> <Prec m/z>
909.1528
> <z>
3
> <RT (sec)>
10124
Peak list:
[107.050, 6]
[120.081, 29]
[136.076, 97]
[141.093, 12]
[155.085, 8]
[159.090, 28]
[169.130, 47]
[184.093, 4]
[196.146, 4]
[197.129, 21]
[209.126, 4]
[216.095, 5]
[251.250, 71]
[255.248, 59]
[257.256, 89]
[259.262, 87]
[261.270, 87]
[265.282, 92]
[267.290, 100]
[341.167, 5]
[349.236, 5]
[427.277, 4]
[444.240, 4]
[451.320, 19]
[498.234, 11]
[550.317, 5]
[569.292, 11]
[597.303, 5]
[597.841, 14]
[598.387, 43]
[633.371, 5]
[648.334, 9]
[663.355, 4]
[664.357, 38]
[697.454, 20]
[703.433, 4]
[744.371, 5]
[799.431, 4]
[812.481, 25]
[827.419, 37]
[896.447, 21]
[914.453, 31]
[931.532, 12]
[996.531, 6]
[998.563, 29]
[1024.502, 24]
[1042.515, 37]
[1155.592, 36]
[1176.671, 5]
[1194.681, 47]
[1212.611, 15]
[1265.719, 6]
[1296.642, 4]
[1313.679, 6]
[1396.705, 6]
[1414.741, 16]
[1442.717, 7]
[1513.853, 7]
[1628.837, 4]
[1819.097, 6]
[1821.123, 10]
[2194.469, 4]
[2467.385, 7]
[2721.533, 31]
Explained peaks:
451.320: y1
598.387: y2
697.454: y3
349.236: y3^2
812.481: y4
998.563: y5
1194.681: y7
597.841: y7^2
1265.719: y8
633.371: y8^2
1513.853: y10
550.317: b3
664.357: b4
827.419: b5
914.453: b6
1042.515: b7
1155.592: b8
1212.611: b9
1313.679: b10
1628.837: b13
1176.671: y7-H2O
896.447: b6-H2O
1024.502: b7-H2O
1296.642: b10-NH3
1442.717: b11-H2O
799.431: a5
197.129: int. PV
498.234: int. PVWD
597.303: int. PVWDV
744.371: int. PVWDVF
120.081: imm. F
136.076: imm. Y
159.090: imm. W
Peptide: [TMTpro]-SASNYSQLGTFAPVWDVFK[TMTpro]
Chance of being right: 0.99
Modifications: a TMTpro tag on the N-terminus and a TMTpro tag on K19 | Molecular formula: C115[13C]14H191N25[15N]4O35 | Calculated monoisotopic mass: 2724.4408 Da | Precursor error: -1.6 ppm | Cleavages seen: 16 of 18 | Precursor neutral mass: 2724.437 Da | Order taken from the database: S1-S3

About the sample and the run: The analysed material came from Cricetulus griseus. Sample conditions: run type: fraction series; strain: CHO-K1 GS; material: cells; extract: tryptic peptides, high pH reversed-phase fraction; fraction: fraction 4. Enzyme: trypsin. MS instrument: timsTOF Pro.